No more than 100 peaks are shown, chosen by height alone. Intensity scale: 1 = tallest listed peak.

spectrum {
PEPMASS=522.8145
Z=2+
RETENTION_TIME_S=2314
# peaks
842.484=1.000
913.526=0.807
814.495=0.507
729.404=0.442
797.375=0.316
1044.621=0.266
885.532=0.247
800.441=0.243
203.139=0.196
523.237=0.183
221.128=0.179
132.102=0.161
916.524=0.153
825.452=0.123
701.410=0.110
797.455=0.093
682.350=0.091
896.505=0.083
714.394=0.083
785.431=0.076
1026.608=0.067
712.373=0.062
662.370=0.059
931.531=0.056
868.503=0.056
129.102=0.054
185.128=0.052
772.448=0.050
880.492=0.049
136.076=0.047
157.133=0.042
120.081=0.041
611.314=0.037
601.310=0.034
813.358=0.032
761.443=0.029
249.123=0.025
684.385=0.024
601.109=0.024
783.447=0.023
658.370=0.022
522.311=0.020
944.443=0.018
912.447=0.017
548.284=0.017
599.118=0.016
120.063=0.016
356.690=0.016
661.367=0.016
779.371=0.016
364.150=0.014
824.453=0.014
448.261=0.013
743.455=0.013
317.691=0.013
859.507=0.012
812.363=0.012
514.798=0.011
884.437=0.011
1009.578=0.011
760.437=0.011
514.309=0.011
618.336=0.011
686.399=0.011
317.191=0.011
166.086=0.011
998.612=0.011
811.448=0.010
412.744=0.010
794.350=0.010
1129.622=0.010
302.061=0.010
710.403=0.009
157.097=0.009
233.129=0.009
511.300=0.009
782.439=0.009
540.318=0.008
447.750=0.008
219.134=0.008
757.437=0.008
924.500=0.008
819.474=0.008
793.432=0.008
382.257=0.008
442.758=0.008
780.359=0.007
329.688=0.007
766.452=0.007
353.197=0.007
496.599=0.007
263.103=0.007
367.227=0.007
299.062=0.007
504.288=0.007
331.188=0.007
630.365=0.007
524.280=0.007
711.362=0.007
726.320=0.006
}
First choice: KPREFALAL (99%)
Modifications: none; Chemical formula: C49H81N13O12; Calculated mass: 1043.6128 Da; Precursor error: +1.6 ppm; Matched intensity: 63%; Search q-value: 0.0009; From protein: Nucleosome-remodeling factor subunit BPTF (BPTF, Q12830); Position in protein: 942-950
Fragment ions:
- 842.484: b7
- 913.526: b8
- 814.495: a7
- 729.404: b6
- 1044.621: prec
- 885.532: a8
- 203.139: y2
- 132.102: y1
- 916.524: y8
- 701.410: a6
- 896.505: b8-NH3
- 714.394: int. PREFAL
- 712.373: b6-NH3
- 185.128: y2-H2O
- 120.081: imm F
- 601.310: int. PREFA
- 658.370: b5
- 356.690: b6-NH3++
- 448.261: b8-H2O++
- 412.744: b7-H2O++
- 511.300: b4
- 819.474: y7
- 382.257: b3
- 329.688: b5++

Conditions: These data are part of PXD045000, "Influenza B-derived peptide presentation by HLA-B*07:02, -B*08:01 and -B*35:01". The material is from Homo sapiens. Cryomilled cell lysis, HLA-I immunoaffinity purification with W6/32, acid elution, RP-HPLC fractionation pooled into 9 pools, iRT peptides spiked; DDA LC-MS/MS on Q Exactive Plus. Experimental condition: strain: C1R.B*07:02; material: B-lymphoblastoid cells; genotype: transfected with HLA-B*07:02; treatment: uninfected; extract: HLA class I peptides immunopurified with W6/32 antibody; fraction: pool 4. Digestion: none; peptides measured without protease treatment.